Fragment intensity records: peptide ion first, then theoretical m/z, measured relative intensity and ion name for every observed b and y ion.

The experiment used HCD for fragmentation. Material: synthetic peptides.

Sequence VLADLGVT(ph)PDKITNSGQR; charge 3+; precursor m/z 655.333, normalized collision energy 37
(175.119 230)(y1) (213.160 699)(b2) (284.197 60)(b3) (360.199 90)(y3) (447.231 180)(y4)
(452.254 60)(y8^2) (509.767 80)(y9^2) (558.294 310)(y10^2) (561.274 230)(y5) (662.322 649)(y6)
(726.846 150)(y13^2) (775.406 509)(y7) (783.388 130)(y14^2) (876.420 130)(y16^2) (903.501 539)(y8)
(1018.528 170)(y9) (1115.580 999)(y10)

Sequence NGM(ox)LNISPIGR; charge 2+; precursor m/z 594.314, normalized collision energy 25
(172.072 50)(b2) (175.119 120)(y1) (232.140 140)(y2) (319.107 440)(b3) (345.224 40)(y3)
(432.191 140)(b4) (442.277 450)(y4) (508.781 90)(y9^2) (529.309 999)(y5) (546.234 80)(b5)
(642.393 340)(y6) (659.318 190)(b6) (746.350 80)(b7) (756.436 589)(y7) (869.520 509)(y8)
(956.487 30)(b9) (1016.556 40)(y9) (1073.577 50)(y10)

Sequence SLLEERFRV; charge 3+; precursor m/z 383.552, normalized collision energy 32
(118.086 13)(y1) (201.123 90)(b2) (274.187 13)(y2) (289.182 64)(y4^2) (353.703 282)(y5^2)
(418.225 154)(y6^2) (421.256 51)(y3) (474.767 999)(y7^2) (531.309 115)(y8^2) (572.293 13)(b5)

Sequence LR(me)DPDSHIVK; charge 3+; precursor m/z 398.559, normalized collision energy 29
(147.113 330)(y1) (200.121 40)(b3^2) (246.181 170)(y2) (248.666 210)(y4^2) (284.208 40)(b2)
(292.182 460)(y5^2) (306.161 40)(b5^2) (359.265 200)(y3) (398.222 330)(y7^2) (399.235 999)(b3)
(418.206 659)(b7^2) (474.749 170)(b8^2) (496.324 70)(y4) (524.283 40)(b9^2) (540.793 30)(y9^2)
(583.356 130)(y5) (611.315 659)(b5) (698.347 350)(b6) (835.406 150)(b7)

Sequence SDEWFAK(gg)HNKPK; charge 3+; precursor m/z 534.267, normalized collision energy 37
(147.113 200)(y1) (203.066 729)(b2) (244.166 999)(y2) (312.185 40)(y5^2) (332.109 190)(b3)
(372.261 160)(y3) (433.254 140)(y6^2) (468.772 290)(y7^2) (486.303 230)(y4) (518.188 40)(b4)
(542.307 539)(y8^2) (623.362 460)(y5) (635.346 290)(y9^2) (699.867 90)(y10^2) (757.381 70)(y11^2)
(865.500 190)(y6) (936.537 310)(y7) (1083.606 170)(y8)

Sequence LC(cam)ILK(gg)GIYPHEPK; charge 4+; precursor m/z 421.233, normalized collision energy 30
(147.113 110)(y1) (187.108 10)(y3^2) (244.166 699)(y2) (255.637 80)(y4^2) (274.122 979)(b2)
(295.161 10)(y7^3) (304.164 300)(y5^2) (371.718 10)(b5^2) (373.208 90)(y3) (385.695 270)(y6^2)
(387.206 519)(b3) (394.880 20)(y9^3) (432.575 70)(y10^3) (442.237 50)(y7^2) (470.748 310)(y8^2)
(480.255 10)(b11^3) (500.290 110)(b4) (510.267 220)(y4) (523.613 20)(y12^3) (591.817 120)(y9^2)
(607.320 999)(y5) (648.359 90)(y10^2) (742.428 40)(b5) (770.383 300)(y6) (799.449 20)(b6)
(883.467 50)(y7) (940.489 200)(y8)